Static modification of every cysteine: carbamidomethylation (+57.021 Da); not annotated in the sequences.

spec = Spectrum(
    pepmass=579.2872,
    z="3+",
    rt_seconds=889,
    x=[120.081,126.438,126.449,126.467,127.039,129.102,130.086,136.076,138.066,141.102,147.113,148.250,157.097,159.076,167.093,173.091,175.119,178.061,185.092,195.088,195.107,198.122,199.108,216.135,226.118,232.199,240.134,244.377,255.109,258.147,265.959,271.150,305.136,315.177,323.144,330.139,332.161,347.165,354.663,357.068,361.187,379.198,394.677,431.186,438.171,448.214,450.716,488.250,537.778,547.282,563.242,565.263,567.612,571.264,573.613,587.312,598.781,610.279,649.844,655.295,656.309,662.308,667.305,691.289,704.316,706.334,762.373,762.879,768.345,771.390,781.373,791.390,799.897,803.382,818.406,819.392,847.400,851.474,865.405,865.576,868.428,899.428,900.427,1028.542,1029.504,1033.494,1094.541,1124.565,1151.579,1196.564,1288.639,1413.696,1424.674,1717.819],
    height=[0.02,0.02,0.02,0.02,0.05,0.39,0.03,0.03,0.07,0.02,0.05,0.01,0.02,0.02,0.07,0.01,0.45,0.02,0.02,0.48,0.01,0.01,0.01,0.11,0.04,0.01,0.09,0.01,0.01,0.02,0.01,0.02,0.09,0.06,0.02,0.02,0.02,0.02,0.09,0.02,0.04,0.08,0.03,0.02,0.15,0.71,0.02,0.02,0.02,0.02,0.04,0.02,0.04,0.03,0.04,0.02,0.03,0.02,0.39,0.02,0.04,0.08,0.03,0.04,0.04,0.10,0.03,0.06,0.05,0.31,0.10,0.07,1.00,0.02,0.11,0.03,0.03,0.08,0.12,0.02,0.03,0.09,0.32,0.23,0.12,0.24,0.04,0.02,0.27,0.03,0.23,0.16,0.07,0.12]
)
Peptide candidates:
* HGQDGGRPLGVVDTGDR (confidence 99%)
Formula: C70H114N26O26
Theoretical neutral mass: 1734.8398 Da
Cleavages seen: 12 of 16
Annotation:
* 129.102 = GV-CO internal
* 157.097 = GV internal
* 159.076 = TG internal
* 167.093 = a2
* 175.119 = y1
* 195.088 = b2
* 271.150 = GGR internal
* 305.136 = b3-H2O
* 323.144 = b3
* 330.139 = y3-NH3
* 347.165 = y3
* 354.663 = b7 2+
* 394.677 = b8-NH3 2+
* 431.186 = y4-NH3
* 438.171 = b4
* 448.214 = y4
* 450.716 = b9-H2O 2+
* 488.250 = b10 2+
* 537.778 = b11 2+
* 563.242 = y5
* 573.613 = p-NH3 3+
* 587.312 = b12 2+
* 649.844 = y13 2+
* 662.308 = y6
* 691.289 = b7-NH3
* 762.373 = y15-H2O 2+
* 762.879 = y15-NH3 2+
* 771.390 = y15 2+
* 781.373 = b16 2+
* 791.390 = y16-NH3 2+
* 799.897 = y16 2+
* 818.406 = y8
* 868.428 = p 2+
* 900.427 = b9-H2O
* 1028.542 = y10
* 1288.639 = b13
* 1413.696 = y14

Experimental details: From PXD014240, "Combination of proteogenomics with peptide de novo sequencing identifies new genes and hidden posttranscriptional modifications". Organism(s): Sordaria macrospora. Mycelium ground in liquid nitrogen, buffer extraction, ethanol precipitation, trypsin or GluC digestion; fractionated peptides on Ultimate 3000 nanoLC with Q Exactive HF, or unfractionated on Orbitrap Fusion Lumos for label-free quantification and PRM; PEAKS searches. Recorded for this sample: strain: R19027 (wild type); genotype: wild type; genome: PRJNA391581; material: mycelium; time: 7 days; medium: BMM liquid medium; method: trypsin digestion, pH 8. The protease here was trypsin.